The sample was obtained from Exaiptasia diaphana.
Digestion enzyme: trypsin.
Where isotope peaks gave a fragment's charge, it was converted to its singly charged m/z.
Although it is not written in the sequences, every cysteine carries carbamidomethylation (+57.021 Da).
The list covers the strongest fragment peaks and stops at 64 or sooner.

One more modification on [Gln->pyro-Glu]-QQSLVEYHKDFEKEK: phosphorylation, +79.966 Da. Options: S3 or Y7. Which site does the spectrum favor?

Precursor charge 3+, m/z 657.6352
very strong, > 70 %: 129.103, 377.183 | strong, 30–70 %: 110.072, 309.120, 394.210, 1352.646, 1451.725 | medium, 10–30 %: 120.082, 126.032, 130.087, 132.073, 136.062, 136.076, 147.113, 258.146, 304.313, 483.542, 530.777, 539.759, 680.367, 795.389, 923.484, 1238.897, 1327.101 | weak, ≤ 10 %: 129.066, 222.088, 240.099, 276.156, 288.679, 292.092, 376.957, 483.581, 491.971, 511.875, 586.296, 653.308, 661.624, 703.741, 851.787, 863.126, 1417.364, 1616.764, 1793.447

The ions y10 at 1352.646 and y11 at 1451.725 fit S3 and not Y7. Modified at S3: [Gln->pyro-Glu]-QQS[Phospho]LVEYHKDFEKEK.

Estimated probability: 0.98
Interpreted peaks: y1 = 147.113, y2 = 276.156, y5 = 680.367, y6 = 795.389, y7 = 923.484, y8++ = 530.777, y10 = 1352.646, y11 = 1451.725, b2 = 240.099, y1-H2O = 129.103, y1-NH3 = 130.087, y2-H2O = 258.146, b2-H2O = 222.088, b3-H3PO4 = 309.120, Imm-H = 110.072, Imm-F = 120.082, Imm-Y = 136.076